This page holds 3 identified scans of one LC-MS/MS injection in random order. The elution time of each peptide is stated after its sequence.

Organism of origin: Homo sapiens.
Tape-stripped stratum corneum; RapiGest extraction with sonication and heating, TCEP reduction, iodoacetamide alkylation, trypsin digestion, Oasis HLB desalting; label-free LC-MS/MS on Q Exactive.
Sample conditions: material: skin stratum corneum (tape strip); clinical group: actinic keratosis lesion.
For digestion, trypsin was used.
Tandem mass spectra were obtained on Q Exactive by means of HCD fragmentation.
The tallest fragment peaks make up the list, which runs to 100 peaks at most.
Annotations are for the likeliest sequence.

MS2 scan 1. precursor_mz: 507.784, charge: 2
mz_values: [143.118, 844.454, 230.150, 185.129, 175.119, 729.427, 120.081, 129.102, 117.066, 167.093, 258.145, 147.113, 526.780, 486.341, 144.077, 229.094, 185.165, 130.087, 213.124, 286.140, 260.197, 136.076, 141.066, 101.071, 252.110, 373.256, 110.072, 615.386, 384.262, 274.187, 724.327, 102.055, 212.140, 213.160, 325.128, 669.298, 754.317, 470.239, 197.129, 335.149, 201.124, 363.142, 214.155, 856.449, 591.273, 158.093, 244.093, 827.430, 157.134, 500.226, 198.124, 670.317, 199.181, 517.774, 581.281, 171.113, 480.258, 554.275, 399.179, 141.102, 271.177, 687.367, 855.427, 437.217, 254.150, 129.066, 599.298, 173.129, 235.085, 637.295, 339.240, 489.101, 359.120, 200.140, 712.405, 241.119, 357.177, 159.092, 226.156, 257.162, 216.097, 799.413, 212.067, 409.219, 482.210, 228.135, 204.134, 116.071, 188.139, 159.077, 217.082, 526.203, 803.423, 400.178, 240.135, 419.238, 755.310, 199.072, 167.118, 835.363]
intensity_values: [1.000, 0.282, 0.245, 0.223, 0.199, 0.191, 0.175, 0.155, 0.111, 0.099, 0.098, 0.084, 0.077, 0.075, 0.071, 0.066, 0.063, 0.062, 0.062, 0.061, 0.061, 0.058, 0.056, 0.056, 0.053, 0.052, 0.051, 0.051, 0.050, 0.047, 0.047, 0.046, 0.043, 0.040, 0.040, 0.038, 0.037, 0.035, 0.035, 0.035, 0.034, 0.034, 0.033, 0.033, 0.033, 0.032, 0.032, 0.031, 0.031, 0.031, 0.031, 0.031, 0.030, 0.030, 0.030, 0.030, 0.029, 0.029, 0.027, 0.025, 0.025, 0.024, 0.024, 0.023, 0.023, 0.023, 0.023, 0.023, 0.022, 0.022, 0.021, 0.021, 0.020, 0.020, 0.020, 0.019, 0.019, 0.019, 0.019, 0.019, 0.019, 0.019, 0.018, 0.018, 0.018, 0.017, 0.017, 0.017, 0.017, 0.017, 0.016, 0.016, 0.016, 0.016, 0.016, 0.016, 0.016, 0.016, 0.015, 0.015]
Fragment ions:
y1 +R: 175.119
y2 +V: 274.187
y3 +V: 373.256
y4 +L: 486.341
y5 +E: 615.386
y6 +N: 729.427
y7 +D: 844.454
b1 +(+57.02)-I: 171.113
b2 +D: 286.140
y1-NH3: 158.093
y2-NH3: 257.162
y6-NH3: 712.405
y7-NH3: 827.430
a1: 143.118
a2: 258.145
internal NEL: 357.177
internal DNE: 359.120
imm(E): 102.055
Best hit: (+57.02)-IDNELVVR
Match probability: 85%
Elution time: 73.1 minutes

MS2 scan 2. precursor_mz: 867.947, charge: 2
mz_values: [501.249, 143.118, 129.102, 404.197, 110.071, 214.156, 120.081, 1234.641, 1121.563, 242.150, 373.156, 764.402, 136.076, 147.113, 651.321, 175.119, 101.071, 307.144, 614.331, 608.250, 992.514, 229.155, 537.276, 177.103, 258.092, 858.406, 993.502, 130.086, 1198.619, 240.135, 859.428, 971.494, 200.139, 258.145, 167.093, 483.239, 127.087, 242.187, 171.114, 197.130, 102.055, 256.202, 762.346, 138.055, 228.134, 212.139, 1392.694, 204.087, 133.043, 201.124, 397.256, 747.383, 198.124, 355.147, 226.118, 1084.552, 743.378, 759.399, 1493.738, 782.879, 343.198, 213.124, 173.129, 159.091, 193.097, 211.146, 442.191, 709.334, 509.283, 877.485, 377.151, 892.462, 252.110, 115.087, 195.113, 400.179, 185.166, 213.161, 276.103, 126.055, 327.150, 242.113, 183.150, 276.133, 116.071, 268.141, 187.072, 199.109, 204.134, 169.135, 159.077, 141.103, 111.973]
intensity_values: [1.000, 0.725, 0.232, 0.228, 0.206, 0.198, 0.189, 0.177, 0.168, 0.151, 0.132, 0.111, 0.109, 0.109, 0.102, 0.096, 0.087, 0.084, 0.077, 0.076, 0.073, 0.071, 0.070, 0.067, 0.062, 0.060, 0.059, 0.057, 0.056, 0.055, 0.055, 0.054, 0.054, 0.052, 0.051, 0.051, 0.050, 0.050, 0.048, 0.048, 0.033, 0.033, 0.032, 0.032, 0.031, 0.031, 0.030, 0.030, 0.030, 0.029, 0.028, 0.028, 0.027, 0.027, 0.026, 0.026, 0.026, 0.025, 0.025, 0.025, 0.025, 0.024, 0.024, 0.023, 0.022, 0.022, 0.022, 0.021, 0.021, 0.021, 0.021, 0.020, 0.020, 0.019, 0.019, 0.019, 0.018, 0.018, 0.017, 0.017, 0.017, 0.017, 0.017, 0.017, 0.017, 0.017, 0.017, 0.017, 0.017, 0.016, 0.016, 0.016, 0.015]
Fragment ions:
y1 +K: 147.113
y2 +C(+57.02): 307.144
y3 +P: 404.197
y4 +P: 501.249
y5 +L: 614.331
y6 +E: 743.378
y7 +D: 858.406
y8 +I: 971.494
y9 +I: 1084.552
y10 +N: 1198.619
y12 +GH: 1392.694
y13 +T: 1493.738
y13++: 747.383
y14++ +A: 782.879
b1 +(+57.02)-I: 171.114
b2 +A: 242.150
b3 +T: 343.198
b5 +GH: 537.276
b6 +N: 651.321
b7 +I: 764.402
b8 +I: 877.485
b9 +D: 992.514
b10 +E: 1121.563
b11 +L: 1234.641
y1-H2O: 129.102
y1-NH3: 130.086
y4-H2O: 483.239
a1: 143.118
a2: 214.156
a5: 509.283
p-NH3++: 859.428
internal TG: 159.077
internal LP-CO: 183.150
internal PP: 195.113
internal NI-CO: 200.139
internal LP: 211.146
internal NI: 228.134
internal HN: 252.110
internal PC(+57.02): 258.092
imm(E): 102.055
imm(H): 110.071
imm(C(cam)): 133.043
Best hit: (+57.02)-IATGHNIIDELPPC(+57.02)K
Match probability: 85%
Elution time: 92.8 minutes

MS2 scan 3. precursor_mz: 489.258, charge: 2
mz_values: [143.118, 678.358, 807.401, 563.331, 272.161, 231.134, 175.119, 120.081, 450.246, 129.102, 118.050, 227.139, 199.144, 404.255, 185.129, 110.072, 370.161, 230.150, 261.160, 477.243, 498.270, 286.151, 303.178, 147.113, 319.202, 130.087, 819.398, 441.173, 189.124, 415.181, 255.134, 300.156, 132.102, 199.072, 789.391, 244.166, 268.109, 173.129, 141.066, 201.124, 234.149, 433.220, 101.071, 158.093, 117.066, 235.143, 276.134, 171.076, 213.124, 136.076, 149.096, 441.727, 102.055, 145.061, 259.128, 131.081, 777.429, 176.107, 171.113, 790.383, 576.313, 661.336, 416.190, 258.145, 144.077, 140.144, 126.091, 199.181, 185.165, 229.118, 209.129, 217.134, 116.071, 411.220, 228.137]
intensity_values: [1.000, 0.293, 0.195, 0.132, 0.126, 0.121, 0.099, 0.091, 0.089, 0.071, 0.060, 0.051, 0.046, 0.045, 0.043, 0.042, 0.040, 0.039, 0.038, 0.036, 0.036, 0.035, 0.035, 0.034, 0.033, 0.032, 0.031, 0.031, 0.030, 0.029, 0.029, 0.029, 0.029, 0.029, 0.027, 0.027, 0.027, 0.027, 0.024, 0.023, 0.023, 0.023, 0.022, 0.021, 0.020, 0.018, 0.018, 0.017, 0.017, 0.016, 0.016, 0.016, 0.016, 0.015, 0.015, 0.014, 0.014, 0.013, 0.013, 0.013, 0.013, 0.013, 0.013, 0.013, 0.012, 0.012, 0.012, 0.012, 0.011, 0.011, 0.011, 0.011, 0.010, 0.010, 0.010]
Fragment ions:
y1 +R: 175.119
y2 +Q: 303.178
y3 +F: 450.246
y4 +L: 563.331
y5 +D: 678.358
y6 +E: 807.401
b1 +(+57.02)-L: 171.113
b2 +E: 300.156
b3 +D: 415.181
y1-NH3: 158.093
y2-NH3: 286.151
y3-NH3: 433.220
y5-NH3: 661.336
y6-H2O: 789.391
a1: 143.118
a2: 272.161
internal DL-CO: 201.124
internal DL: 229.118
internal LF: 261.160
internal FQ: 276.134
imm(Q): 101.071
imm(E): 102.055
imm(F): 120.081
Best hit: (+57.02)-LEDLFQR
Match probability: 85%
Elution time: 87.9 minutes